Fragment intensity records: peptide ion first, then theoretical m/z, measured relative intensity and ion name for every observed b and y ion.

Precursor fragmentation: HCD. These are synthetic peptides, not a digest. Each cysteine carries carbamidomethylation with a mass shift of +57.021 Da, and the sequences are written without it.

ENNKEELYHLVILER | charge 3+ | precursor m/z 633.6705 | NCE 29
1. 175.119 230 <y1>
2. 244.093 58 <b2>
3. 304.162 56 <y2>
4. 417.246 135 <y3>
5. 440.274 498 <y7++>
6. 521.806 80 <y8++>
7. 530.330 418 <y4>
8. 578.348 113 <y9++>
9. 579.265 410 <b9++>
10. 629.398 999 <y5>
11. 635.807 190 <b10++>
12. 642.869 160 <y10++>
13. 685.341 114 <b11++>
14. 707.390 292 <y11++>
15. 741.883 46 <b12++>
16. 742.482 799 <y6>
17. 744.316 46 <b6>
18. 771.438 205 <y12++>
19. 798.425 53 <b13++>
20. 828.459 202 <y13++>
21. 857.400 78 <b7>
22. 879.541 214 <y7>
23. 1020.463 198 <b8>
24. 1042.604 69 <y8>
25. 1155.688 34 <y9>

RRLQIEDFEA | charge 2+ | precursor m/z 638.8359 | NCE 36
1. 219.098 11 <y2>
2. 313.210 9 <b2>
3. 334.222 9 <b5++>
4. 366.166 5 <y3>
5. 398.743 111 <b6++>
6. 426.294 11 <b3>
7. 456.257 999 <b7++>
8. 529.791 51 <b8++>
9. 554.352 7 <b4>
10. 594.312 103 <b9++>
11. 667.436 5 <b5>
12. 796.479 12 <b6>
13. 911.506 16 <b7>
14. 1058.574 4 <b8>
15. 1120.563 6 <y9>

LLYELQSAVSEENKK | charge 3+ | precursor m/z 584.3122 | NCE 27
1. 147.113 33 <y1>
2. 227.175 216 <b2>
3. 275.208 11 <y2>
4. 367.688 12 <y6++>
5. 389.251 17 <y3>
6. 390.239 17 <b3>
7. 417.222 9 <y7++>
8. 452.740 5 <y8++>
9. 496.256 26 <y9++>
10. 518.293 14 <y4>
11. 519.281 23 <b4>
12. 560.286 48 <y10++>
13. 616.828 174 <y11++>
14. 632.365 8 <b5>
15. 647.336 21 <y5>
16. 681.349 156 <y12++>
17. 734.368 121 <y6>
18. 762.881 999 <y13++>
19. 819.423 171 <y14++>
20. 833.436 57 <y7>
21. 904.473 33 <y8>
22. 991.505 91 <y9>
23. 1119.564 29 <y10>
24. 1232.648 15 <y11>
25. 1233.636 7 <b11>

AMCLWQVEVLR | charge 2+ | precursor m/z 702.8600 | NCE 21
1. 175.119 136 <y1>
2. 203.085 110 <b2>
3. 288.203 180 <y2>
4. 363.116 585 <b3>
5. 387.271 178 <y3>
6. 476.200 351 <b4>
7. 516.314 348 <y4>
8. 601.821 926 <y9++>
9. 615.382 330 <y5>
10. 662.279 283 <b5>
11. 667.341 109 <y10++>
12. 743.441 601 <y6>
13. 790.337 134 <b6>
14. 889.406 199 <b7>
15. 929.520 999 <y7>
16. 1018.448 135 <b8>
17. 1042.604 387 <y8>
18. 1117.517 103 <b9>
19. 1202.635 256 <y9>
20. 1230.601 66 <b10>

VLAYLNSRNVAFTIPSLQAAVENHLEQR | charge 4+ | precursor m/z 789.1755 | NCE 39
1. 175.119 158 <y1>
2. 213.160 999 <b2>
3. 284.197 385 <b3>
4. 303.178 416 <y2>
5. 341.685 57 <y5++>
6. 398.707 36 <y6++>
7. 432.220 217 <y3>
8. 432.221 217 <y11+++>
9. 447.260 73 <b4>
10. 459.264 16 <b8++>
11. 463.228 33 <y7++>
12. 512.762 68 <y8++>
13. 516.285 128 <b9++>
14. 531.278 42 <y14+++>
15. 545.304 226 <y4>
16. 548.281 65 <y9++>
17. 560.344 20 <b5>
18. 565.819 79 <b10++>
19. 583.799 95 <y10++>
20. 601.338 35 <b11++>
21. 647.829 44 <y11++>
22. 682.363 207 <y5>
23. 704.371 74 <y12++>
24. 708.380 17 <y19+++>
25. 747.887 75 <y13++>
26. 796.406 582 <y6>
27. 796.413 582 <y14++>
28. 798.428 30 <y21+++>
29. 852.955 24 <y15++>
30. 865.453 17 <y23+++>
31. 917.520 35 <b8>
32. 925.449 503 <y7>
33. 1024.517 381 <y8>
34. 1031.563 117 <b9>
35. 1095.554 471 <y9>
36. 1130.632 50 <b10>
37. 1166.591 598 <y10>
38. 1201.669 139 <b11>
39. 1294.650 232 <y11>
40. 1348.737 31 <b12>
41. 1407.734 59 <y12>
42. 1449.785 58 <b13>
43. 1494.766 86 <y13>
44. 1562.869 19 <b14>
45. 1591.819 208 <y14>

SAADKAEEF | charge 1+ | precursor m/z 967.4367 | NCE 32
1. 159.076 374 <b2>
2. 230.114 197 <b3>
3. 345.140 583 <b4>
4. 473.235 408 <b5>
5. 544.273 999 <b6>
6. 623.304 362 <y5>
7. 673.315 524 <b7>
8. 802.358 463 <b8>

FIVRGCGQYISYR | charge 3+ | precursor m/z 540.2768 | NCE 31
1. 175.119 72 <y1>
2. 258.668 7 <b4++>
3. 261.160 108 <b2>
4. 269.653 14 <y4++>
5. 338.182 46 <y2>
6. 351.184 8 <y5++>
7. 367.194 7 <b6++>
8. 395.705 6 <b7++>
9. 415.214 5 <y6++>
10. 425.214 374 <y3>
11. 459.734 31 <b8++>
12. 516.329 21 <b4>
13. 523.740 5 <y8++>
14. 538.298 326 <y4>
15. 541.266 17 <b9++>
16. 573.351 11 <b5>
17. 630.301 118 <y10++>
18. 679.835 999 <y11++>
19. 701.362 311 <y5>
20. 733.381 30 <b6>
21. 736.377 245 <y12++>
22. 790.403 78 <b7>
23. 829.420 17 <y6>
24. 886.442 14 <y7>
25. 918.461 177 <b8>
26. 1081.525 64 <b9>
27. 1103.494 16 <y9>

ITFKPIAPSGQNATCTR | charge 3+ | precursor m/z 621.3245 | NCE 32
1. 175.119 193 <y1>
2. 215.139 314 <b2>
3. 269.126 41 <y4++>
4. 276.167 378 <y2>
5. 294.181 25 <b5++>
6. 304.645 16 <y5++>
7. 386.242 18 <b7++>
8. 425.695 15 <y7++>
9. 434.768 35 <b8++>
10. 436.197 288 <y3>
11. 490.302 69 <b4>
12. 506.795 24 <b10++>
13. 537.245 951 <y4>
14. 546.249 444 <y10++>
15. 570.824 25 <b11++>
16. 581.767 87 <y11++>
17. 587.355 69 <b5>
18. 608.282 724 <y5>
19. 627.846 23 <b12++>
20. 638.309 15 <y12++>
21. 663.364 47 <b13++>
22. 686.836 100 <y13++>
23. 700.439 124 <b6>
24. 722.325 999 <y6>
25. 750.883 36 <y14++>
26. 771.476 813 <b7>
27. 824.417 52 <y15++>
28. 850.384 162 <y7>
29. 874.941 56 <y16++>
30. 907.405 286 <y8>
31. 955.561 59 <b9>
32. 994.437 335 <y9>
33. 1012.583 64 <b10>
34. 1091.490 247 <y10>
35. 1140.641 45 <b11>
36. 1162.527 64 <y11>
37. 1372.664 80 <y13>